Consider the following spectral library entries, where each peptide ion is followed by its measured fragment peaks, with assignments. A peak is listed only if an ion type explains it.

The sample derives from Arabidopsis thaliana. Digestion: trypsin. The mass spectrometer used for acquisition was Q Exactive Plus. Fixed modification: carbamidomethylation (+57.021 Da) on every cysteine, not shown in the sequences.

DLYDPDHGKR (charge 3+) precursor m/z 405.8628
(110.071 9) imm. H;
(112.086 1) imm. R-NH3;
(136.076 46) imm. Y;
(158.092 2) y_1-NH3;
(175.119 24) y_1;
(185.092 3) int DP-CO;
(201.122 100) a_2;
(213.086 7) int DP;
(229.118 8) b_2;
(249.150 11) y_4++;
(251.102 11) int YD-CO;
(279.099 8) int YD;
(306.666 2) y_5++;
(346.182 10) y_6-H2O++;
(350.145 2) int PDH;
(355.189 39) y_6++;
(360.233 10) y_3;
(412.705 8) y_7++;
(494.237 5) y_8++;
(497.293 24) y_4;
(535.262 2) int PDHGK;
(612.316 8) y_5;
(709.369 22) y_6;
(824.413 2) y_7
Probability: 99%

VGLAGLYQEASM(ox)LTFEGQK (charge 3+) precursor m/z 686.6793
(101.071 16) imm. Q;
(102.055 16) imm. E;
(104.053 24) imm. M;
(120.080 60) imm. F;
(129.065 10) int AG;
(129.101 36) a_2;
(130.086 14) y_1-NH3;
(136.076 100) imm. Y;
(143.118 24) int GL-CO;
(147.112 30) y_1;
(157.097 20) b_2;
(171.112 13) int GL;
(187.142 20) int LT-CO;
(197.127 20) int LT-H2O;
(215.137 14) int LT;
(235.074 10) int SM(ox);
(242.149 22) int GLA;
(258.106 9) int QE;
(270.181 30) b_3;
(292.129 24) int YQ;
(299.169 11) int GLAG;
(332.189 28) y_3;
(341.214 11) b_4;
(421.168 16) int YQE;
(461.237 18) y_4;
(511.327 18) b_6;
(608.298 42) y_5;
(709.349 62) y_6;
(802.430 9) b_8;
(822.441 37) y_7;
(931.476 12) b_9;
(969.459 14) y_8;
(992.495 15) y_9-CH4SO;
(1056.497 20) y_9;
(1063.529 9) y_10-CH4SO;
(1071.536 12) b_11-H2O;
(1127.548 13) y_10;
(1256.566 10) y_11
Probability: 99%

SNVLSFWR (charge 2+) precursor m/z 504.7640
(120.080 27) imm. F;
(158.091 2) y_1-NH3;
(159.091 7) imm. W;
(173.126 3) int LS-CO;
(174.086 7) a_2;
(175.118 19) y_1;
(183.111 2) int LS-H2O;
(185.054 12) b_2-NH3;
(185.164 8) int VL-CO;
(186.122 4) int NV-CO;
(201.121 5) int LS;
(202.080 100) b_2;
(213.159 4) int VL;
(214.116 3) int NV;
(273.152 3) a_3;
(284.121 5) b_3-NH3;
(301.146 19) b_3;
(344.167 8) y_2-NH3;
(361.200 5) y_2;
(508.262 10) y_3;
(595.300 56) y_4;
(690.364 3) y_5-H2O;
(708.379 58) y_5;
(807.451 24) y_6
Probability: 90%

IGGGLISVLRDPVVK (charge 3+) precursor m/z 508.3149
(129.102 90) y_1-H2O;
(130.086 53) y_1-NH3;
(143.117 35) a_2;
(147.111 100) y_1;
(171.111 29) b_2;
(173.127 34) y_3++;
(228.133 10) b_3;
(246.180 37) y_2;
(257.160 15) a_4;
(285.153 20) b_4;
(296.197 10) int PVV;
(442.296 58) y_4;
(705.421 24) y_14++;
(1012.601 21) y_9
Probability: 99%